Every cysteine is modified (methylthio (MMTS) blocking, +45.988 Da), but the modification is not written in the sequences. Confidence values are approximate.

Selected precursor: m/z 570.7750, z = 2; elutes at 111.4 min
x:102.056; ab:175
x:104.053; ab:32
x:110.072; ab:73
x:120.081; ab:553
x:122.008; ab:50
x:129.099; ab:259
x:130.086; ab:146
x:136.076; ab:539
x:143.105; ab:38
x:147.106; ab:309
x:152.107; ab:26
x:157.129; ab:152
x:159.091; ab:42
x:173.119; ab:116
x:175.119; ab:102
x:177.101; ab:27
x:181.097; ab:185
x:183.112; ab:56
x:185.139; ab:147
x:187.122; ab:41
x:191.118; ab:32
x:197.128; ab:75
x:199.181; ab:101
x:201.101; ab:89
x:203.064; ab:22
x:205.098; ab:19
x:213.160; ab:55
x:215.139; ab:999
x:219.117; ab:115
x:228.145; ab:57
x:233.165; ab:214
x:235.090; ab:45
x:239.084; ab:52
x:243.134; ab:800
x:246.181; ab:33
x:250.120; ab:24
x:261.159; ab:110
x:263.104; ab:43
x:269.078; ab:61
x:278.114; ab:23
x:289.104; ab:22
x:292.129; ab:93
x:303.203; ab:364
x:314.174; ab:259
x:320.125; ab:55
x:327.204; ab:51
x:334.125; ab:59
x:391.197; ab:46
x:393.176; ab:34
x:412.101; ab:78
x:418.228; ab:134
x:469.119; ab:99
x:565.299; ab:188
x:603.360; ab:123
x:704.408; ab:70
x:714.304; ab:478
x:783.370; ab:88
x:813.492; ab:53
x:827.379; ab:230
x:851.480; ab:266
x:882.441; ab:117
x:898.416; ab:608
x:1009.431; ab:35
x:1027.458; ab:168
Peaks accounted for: {"a2": 215.139, "b2": 243.134, "y8": 898.416, "imm F": 120.081, "y3": 303.203, "b3": 314.174, "y7": 827.379, "y5": 565.299, "imm E": 102.056, "y9": 1027.458, "y1-NH3": 130.086, "y4": 418.228, "int(CFDG)": 469.119, "int(CFD)": 412.101, "int(ALC)": 334.125, "int(FDG)": 320.125, "int(FD)": 263.104, "y2": 246.181}
Candidate: LEALCFDGVK
Chance of being right: 0.99
Precursor mass error: -0.0 ppm | Explained intensity: 51% | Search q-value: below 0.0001 | Neutral mass: 1139.535 Da | Stretches of unproven order: L4-C5, V9-K10

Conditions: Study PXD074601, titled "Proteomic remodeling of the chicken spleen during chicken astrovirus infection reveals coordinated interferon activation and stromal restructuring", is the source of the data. Source species: Gallus gallus. Spleen homogenized in SDS buffer, FASP digestion with trypsin/LysC after TCEP reduction and MMTS alkylation; nanoAcquity UPLC RP-18 160 min gradient, Q Exactive, data-dependent top-12 MS/MS, label-free quantification. Sample conditions: strain: specific-pathogen-free White Leghorn; material: spleen; time: 4 days post-infection. Enzyme used for proteolysis: trypsin. Spectra from Q Exactive.